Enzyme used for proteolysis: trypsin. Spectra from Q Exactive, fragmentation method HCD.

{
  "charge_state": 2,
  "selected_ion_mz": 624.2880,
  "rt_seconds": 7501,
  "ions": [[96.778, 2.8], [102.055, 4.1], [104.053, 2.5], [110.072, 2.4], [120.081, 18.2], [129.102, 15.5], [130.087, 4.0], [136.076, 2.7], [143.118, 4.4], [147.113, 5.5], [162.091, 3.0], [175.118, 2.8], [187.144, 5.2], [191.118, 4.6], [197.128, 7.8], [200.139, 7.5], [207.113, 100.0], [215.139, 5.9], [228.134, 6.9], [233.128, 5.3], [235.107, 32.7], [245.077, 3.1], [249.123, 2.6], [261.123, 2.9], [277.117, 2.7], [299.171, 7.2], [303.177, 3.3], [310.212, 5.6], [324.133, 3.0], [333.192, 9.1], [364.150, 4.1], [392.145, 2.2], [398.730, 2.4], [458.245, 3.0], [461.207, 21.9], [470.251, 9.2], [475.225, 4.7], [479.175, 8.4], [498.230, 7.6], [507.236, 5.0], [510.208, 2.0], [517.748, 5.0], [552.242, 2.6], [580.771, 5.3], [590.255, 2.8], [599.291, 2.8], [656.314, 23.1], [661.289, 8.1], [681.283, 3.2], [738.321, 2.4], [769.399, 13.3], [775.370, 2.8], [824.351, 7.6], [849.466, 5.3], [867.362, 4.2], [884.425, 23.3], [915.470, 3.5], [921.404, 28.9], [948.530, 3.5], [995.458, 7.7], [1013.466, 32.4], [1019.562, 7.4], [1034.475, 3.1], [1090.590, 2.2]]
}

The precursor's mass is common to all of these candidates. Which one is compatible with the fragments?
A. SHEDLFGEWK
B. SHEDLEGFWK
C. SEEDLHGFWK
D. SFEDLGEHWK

D fits best.

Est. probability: 0.99
Annotation: 147.11 y1, 333.19 y2, 470.25 y3, 599.29 y4, 656.31 y5, 769.40 y6, 884.43 y7, 1013.47 y8, 507.24 y8 2+, 580.77 y9 2+, 235.11 b2, 364.15 b3, 479.18 b4, 129.10 y1-H2O, 130.09 y1-NH3, 995.46 y8-H2O, 498.23 y8-H2O 2+, 207.11 a2, 245.08 ED internal, 249.12 FE-CO internal, 277.12 FE internal, 392.15 FED internal, 510.21 GEHW internal, 102.06 immonium E, 110.07 immonium H, 120.08 immonium F